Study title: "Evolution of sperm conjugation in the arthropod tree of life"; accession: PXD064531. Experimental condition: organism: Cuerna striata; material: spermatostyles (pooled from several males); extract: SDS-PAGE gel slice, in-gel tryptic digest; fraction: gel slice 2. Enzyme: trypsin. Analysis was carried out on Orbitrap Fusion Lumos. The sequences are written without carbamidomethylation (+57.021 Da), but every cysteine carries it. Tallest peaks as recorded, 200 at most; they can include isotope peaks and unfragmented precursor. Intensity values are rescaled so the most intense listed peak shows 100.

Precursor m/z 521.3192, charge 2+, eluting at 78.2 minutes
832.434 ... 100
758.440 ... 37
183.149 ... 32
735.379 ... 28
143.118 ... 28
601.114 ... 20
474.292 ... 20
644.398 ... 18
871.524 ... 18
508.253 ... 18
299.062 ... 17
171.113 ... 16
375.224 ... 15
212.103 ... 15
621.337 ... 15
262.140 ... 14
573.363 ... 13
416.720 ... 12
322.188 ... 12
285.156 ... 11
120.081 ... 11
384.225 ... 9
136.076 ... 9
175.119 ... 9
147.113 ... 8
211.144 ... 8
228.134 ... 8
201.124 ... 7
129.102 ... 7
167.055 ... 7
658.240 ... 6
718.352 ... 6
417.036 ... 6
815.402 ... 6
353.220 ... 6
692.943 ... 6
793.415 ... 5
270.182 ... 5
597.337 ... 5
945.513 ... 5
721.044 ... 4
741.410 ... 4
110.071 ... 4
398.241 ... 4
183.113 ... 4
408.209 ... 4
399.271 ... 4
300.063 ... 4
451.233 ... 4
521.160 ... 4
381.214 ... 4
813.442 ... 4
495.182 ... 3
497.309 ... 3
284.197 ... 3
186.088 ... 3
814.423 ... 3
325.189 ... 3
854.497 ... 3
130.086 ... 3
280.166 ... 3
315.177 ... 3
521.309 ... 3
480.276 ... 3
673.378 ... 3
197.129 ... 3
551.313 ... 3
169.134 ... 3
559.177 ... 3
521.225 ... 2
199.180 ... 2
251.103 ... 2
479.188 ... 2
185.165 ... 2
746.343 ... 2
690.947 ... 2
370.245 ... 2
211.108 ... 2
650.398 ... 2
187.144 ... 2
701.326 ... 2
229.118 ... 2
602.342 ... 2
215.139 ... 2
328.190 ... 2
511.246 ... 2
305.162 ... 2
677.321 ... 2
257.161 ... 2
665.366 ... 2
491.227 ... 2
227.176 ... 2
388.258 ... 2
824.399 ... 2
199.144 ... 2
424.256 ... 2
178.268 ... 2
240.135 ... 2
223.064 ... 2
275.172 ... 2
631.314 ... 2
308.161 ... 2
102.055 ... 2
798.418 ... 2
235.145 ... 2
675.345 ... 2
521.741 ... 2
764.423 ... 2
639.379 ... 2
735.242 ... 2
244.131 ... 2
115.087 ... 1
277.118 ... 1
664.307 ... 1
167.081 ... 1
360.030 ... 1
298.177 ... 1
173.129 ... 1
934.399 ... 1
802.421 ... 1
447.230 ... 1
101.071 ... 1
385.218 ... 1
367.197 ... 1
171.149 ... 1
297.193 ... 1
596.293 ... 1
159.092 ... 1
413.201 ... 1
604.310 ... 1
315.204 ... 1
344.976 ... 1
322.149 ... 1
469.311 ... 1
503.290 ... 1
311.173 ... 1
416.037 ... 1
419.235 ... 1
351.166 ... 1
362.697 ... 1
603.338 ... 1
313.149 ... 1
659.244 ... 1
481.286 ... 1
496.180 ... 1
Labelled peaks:
y1 +K	147.113
y2 +D	262.140
y3 +I	375.224
y4 +V	474.292
y5 +V	573.363
y6 +A	644.398
y7 +N	758.440
y8 +L	871.524
b2 +GL	171.113
b3 +L	284.197
b4 +N	398.241
y1-18	129.102
y1-17	130.086
y2-18	244.131
y7-17	741.410
y8-17	854.497
b4-17	381.214
b6-17	551.313
a2	143.118
a4	370.245
int(AVV)	270.182
int(NAV)	285.156
int(VID)	328.190
int(NAVV)	384.225
Match: GLLNAVVIDK
How sure: secure, 99%
Lower-ranked matches: nothing close
PTMs: none; Calculated mass: 1040.6230 Da; Precursor error: +0.8 ppm; Bond coverage: 8 of 9; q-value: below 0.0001; Neutral mass: 1040.624 Da; Order not shown by the fragments: G1-L2